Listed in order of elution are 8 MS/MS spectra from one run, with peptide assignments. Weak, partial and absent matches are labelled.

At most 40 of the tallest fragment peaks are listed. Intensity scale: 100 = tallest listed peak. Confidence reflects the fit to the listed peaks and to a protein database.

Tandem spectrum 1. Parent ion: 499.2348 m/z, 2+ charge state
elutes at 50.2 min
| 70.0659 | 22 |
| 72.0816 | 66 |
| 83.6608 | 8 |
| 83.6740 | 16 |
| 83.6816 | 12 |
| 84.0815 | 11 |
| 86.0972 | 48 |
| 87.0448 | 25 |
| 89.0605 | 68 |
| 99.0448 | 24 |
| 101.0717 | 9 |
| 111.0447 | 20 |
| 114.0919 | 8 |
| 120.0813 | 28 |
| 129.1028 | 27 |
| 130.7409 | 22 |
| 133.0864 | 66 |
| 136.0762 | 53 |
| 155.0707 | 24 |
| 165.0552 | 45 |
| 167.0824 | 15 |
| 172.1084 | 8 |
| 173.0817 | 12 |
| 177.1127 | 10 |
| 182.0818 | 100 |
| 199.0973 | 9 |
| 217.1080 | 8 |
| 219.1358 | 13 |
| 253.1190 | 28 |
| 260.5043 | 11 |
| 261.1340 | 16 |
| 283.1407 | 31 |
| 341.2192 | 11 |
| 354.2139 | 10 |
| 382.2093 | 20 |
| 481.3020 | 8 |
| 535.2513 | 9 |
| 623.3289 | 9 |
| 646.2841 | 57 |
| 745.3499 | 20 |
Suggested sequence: FTDPGQVAY
P(correct): 70%
Also possible: anything else (confidence 30%)
Annotation:
182.0818,y1
253.1190,y2
646.2841,b6
745.3499,b7
283.1407,internal PGQ
382.2093,internal PGQV
70.0659,immonium P
72.0816,immonium V
101.0717,immonium Q
120.0813,immonium F
136.0762,immonium Y

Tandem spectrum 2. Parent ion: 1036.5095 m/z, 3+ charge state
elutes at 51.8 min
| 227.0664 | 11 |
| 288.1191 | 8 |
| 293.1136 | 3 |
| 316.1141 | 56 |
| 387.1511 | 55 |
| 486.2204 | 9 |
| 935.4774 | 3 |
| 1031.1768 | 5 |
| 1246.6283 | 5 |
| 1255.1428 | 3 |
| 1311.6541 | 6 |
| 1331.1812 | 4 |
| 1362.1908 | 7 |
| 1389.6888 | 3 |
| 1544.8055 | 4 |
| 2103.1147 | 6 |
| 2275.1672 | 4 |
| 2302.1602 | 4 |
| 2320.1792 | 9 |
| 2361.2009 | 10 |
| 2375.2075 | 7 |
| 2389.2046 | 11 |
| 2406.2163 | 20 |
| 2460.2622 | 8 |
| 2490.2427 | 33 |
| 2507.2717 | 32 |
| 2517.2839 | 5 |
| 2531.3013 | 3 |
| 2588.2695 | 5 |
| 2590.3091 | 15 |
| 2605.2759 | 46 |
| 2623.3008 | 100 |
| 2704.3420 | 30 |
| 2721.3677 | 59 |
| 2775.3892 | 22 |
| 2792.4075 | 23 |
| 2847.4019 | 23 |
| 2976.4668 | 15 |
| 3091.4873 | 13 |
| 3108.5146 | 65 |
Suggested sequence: unidentified

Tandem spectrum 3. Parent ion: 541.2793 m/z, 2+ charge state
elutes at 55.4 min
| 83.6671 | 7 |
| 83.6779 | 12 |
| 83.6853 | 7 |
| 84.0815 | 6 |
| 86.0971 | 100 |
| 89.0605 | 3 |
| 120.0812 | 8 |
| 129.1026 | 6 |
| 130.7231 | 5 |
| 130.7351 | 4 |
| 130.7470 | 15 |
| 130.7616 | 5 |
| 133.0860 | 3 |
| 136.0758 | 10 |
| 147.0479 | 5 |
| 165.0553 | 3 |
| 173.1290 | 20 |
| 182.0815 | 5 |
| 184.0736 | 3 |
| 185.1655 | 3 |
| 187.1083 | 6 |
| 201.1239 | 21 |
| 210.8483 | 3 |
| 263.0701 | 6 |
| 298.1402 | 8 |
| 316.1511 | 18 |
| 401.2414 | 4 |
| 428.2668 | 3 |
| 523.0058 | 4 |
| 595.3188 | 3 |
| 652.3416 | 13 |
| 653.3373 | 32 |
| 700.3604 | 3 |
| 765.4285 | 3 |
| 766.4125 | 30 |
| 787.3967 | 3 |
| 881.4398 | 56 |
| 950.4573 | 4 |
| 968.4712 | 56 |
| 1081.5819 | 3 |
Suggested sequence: ISDLIRDSY
P(correct): 85%
Also possible: anything else (confidence 15%)
Mass error: -1.0 ppm
Intensity explained: 65%
Annotation:
182.0815,y1
766.4125,y6
881.4398,y7
968.4712,y8
201.1239,b2
316.1511,b3
950.4573,y8-H2O
298.1402,b3-H2O
173.1290,a2
86.0971,immonium L/I
136.0758,immonium Y

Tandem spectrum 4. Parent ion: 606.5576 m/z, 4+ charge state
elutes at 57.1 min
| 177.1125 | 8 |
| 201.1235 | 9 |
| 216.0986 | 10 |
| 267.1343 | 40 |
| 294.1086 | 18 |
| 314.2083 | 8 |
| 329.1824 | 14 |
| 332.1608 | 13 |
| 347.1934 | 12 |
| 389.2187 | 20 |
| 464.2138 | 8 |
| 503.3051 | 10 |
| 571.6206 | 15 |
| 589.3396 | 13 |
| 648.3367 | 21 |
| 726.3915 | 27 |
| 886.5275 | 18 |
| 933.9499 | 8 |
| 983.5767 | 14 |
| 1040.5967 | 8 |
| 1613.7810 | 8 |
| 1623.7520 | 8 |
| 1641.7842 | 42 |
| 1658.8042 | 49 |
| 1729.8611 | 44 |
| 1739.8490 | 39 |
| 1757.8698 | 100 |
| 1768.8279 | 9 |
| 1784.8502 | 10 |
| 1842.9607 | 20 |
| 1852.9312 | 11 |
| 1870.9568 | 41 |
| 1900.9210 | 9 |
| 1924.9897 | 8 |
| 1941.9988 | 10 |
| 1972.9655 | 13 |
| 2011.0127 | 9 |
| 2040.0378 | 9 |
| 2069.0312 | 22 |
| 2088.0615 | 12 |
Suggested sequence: QKRTPDFHDKYGNAVLASGATF
P(correct): 90%
Mass error: -0.7 ppm
Intensity explained: 60%
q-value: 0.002
Protein's organism: Homo sapiens
Annotation:
267.1343,y2
726.3915,b6
1658.8042,b14
1757.8698,b15
1870.9568,b16
1941.9988,b17
464.2138,y5-H2O
648.3367,y7-H2O
1641.7842,b14-NH3
1739.8490,b15-H2O
1852.9312,b16-H2O
2011.0127,b18-H2O
2069.0312,b19-NH3
1842.9607,a16
216.0986,internal ASG
329.1824,internal LASG

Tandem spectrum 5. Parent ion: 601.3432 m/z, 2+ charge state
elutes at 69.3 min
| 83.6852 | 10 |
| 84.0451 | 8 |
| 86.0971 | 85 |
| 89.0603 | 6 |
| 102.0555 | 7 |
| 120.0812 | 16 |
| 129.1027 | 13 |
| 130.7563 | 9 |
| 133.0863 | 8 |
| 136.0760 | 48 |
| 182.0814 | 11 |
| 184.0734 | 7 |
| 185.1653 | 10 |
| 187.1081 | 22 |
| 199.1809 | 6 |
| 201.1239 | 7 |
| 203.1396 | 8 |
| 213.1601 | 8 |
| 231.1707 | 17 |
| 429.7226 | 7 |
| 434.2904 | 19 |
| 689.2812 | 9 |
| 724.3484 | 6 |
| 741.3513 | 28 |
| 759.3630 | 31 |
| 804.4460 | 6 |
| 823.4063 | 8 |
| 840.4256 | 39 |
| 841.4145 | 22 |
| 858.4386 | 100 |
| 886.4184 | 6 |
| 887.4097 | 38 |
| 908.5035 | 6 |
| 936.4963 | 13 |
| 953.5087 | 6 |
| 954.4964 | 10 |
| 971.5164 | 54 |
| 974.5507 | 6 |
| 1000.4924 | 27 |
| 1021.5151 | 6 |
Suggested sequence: SGGKIDNSVLVL
P(correct): 85%
Also possible: anything else (confidence 15%)
Mass error: +0.4 ppm
Intensity explained: 58%
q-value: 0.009
Protein's organism: Homo sapiens
Annotation:
231.1707,y2
759.3630,b8
858.4386,b9
429.7226,b9++
971.5164,b10
213.1601,y2-H2O
184.0734,b3-H2O
741.3513,b8-H2O
840.4256,b9-H2O
841.4145,b9-NH3
953.5087,b10-H2O
954.4964,b10-NH3
187.1081,internal SV
86.0971,immonium L/I

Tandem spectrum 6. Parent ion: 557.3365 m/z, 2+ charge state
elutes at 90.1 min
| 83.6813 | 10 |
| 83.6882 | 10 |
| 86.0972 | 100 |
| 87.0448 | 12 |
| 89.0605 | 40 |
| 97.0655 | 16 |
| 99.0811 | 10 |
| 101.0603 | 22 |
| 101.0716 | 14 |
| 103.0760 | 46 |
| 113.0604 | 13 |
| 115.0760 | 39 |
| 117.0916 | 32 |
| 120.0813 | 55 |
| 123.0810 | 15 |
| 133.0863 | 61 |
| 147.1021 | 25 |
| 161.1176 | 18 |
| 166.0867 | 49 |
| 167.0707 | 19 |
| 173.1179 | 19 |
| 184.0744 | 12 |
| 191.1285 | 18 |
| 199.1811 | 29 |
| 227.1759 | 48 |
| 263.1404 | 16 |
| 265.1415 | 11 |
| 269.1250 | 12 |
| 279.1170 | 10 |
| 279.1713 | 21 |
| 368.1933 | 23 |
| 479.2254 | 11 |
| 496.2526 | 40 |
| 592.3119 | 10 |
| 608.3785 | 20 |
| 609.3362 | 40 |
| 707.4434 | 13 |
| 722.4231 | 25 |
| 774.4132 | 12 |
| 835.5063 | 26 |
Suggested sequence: ILIPNGVQIF
P(correct): 98%
Mass error: -0.8 ppm
Intensity explained: 49%
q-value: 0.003
Protein's organism: Homo sapiens
Annotation:
166.0867,y1
279.1713,y2
774.4132,y7
227.1759,b2
608.3785,b6
707.4434,b7
835.5063,b8
199.1811,a2
269.1250,internal PNG
368.1933,internal PNGV
496.2526,internal PNGVQ
609.3362,internal PNGVQI
86.0972,immonium L/I
101.0716,immonium Q
120.0813,immonium F

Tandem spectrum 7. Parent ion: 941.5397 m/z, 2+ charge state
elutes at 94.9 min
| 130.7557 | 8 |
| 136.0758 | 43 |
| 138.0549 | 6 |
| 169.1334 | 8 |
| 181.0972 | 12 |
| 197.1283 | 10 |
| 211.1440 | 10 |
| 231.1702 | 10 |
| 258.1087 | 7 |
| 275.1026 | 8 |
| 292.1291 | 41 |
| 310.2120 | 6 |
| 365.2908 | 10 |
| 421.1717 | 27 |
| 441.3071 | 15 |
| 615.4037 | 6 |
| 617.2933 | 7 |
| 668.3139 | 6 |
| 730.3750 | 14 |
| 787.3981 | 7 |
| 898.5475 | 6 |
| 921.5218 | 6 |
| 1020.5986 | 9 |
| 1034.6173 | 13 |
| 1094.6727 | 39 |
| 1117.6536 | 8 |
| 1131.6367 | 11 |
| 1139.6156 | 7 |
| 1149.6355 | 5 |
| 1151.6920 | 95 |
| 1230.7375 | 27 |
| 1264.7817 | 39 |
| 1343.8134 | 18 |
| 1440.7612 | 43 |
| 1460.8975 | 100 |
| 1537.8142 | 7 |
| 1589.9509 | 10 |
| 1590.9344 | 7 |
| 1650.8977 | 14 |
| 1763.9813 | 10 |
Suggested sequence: not identified

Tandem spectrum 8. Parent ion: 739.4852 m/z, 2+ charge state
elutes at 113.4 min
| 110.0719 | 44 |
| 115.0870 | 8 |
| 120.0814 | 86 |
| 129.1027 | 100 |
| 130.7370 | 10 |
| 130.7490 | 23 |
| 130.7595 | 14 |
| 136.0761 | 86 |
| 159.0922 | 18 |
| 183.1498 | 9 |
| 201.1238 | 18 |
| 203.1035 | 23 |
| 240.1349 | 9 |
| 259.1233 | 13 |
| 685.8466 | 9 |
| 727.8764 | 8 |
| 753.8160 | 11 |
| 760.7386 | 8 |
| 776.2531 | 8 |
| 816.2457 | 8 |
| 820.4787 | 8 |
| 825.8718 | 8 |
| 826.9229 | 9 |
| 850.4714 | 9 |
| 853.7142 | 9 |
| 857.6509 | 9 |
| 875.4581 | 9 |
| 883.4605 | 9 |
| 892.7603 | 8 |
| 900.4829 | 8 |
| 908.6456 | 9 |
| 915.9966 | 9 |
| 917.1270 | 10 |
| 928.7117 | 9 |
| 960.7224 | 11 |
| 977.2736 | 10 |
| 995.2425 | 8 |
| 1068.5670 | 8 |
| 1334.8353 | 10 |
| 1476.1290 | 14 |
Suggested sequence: no reliable match

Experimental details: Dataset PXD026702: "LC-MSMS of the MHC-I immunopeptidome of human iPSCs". Origin (species): Homo sapiens. Cell pellets lysed in detergent buffer, MHC-I complexes immunoprecipitated with W6/32 beads, acid-eluted, peptides desalted on C18 stage tips; nanoLC C18 (56 or 106 min gradient) on Q Exactive HF, positive mode, top-20 DDA. The peptides were measured without protease digestion. Instrument of acquisition: Q Exactive HF.